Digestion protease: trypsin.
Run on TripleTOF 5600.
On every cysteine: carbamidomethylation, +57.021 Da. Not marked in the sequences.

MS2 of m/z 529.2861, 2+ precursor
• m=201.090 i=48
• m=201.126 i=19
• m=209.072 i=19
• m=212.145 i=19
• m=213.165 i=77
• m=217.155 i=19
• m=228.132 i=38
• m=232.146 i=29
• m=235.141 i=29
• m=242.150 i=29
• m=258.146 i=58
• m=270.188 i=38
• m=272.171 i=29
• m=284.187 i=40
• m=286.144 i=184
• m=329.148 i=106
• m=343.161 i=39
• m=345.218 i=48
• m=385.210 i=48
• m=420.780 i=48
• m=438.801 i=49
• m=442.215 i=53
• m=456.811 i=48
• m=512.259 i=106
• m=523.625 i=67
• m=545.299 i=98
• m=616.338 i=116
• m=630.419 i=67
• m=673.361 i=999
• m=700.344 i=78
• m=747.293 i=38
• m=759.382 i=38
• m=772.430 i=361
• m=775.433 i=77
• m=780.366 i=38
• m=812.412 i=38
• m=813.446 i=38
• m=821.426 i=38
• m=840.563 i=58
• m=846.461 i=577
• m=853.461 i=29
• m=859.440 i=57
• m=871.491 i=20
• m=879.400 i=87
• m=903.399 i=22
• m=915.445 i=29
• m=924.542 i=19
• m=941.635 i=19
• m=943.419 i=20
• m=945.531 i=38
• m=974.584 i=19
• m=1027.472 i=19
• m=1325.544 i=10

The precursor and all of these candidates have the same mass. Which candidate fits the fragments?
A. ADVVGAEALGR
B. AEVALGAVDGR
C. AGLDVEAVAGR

Option A, ADVVGAEALGR. Matched fragment ions of the b and y series: 8 for A, 1 for B and 1 for C.

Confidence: 0.99
Ion assignments: VGA internal = 228.13, ALG internal = 242.15, a_3 = 258.15, b_3 = 286.14, y_3 = 345.22, b_4 = 385.21, y_5 = 545.30, y_6 = 616.34, y_7 = 673.36, y_8 = 772.43, y_9 = 871.49